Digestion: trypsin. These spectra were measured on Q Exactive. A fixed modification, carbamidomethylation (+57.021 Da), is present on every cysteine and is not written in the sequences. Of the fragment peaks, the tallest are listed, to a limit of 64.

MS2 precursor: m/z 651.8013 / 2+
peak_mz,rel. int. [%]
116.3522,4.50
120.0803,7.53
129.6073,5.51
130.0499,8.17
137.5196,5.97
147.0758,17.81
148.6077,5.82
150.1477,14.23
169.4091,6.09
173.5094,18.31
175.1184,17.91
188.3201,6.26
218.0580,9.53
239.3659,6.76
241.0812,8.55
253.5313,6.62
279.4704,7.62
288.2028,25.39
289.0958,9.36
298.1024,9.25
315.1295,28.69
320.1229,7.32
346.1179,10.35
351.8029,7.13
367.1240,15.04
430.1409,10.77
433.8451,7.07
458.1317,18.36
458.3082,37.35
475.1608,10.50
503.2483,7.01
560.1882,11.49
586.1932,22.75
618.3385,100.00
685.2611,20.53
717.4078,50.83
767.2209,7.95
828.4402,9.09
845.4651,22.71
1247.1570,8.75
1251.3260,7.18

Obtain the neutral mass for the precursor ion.
1301.588 Da [(m/z − 1.00728) × 2].

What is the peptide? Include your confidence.
(pyro)-QEGCQVCGLLR - 99%

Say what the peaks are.
175.1184 y1, 288.2028 y2, 458.3082 y4, 618.3385 y5, 717.4078 y6, 845.4651 y7, 503.2483 y8^2+, 241.0812 b2, 298.1024 b3, 458.1317 b4, 586.1932 b5, 685.2611 b6, 828.4402 y7-17, 430.1409 a4, 218.0580 internal GC, 289.0958 internal CQ, 346.1179 internal GCQ, 475.1608 internal EGCQ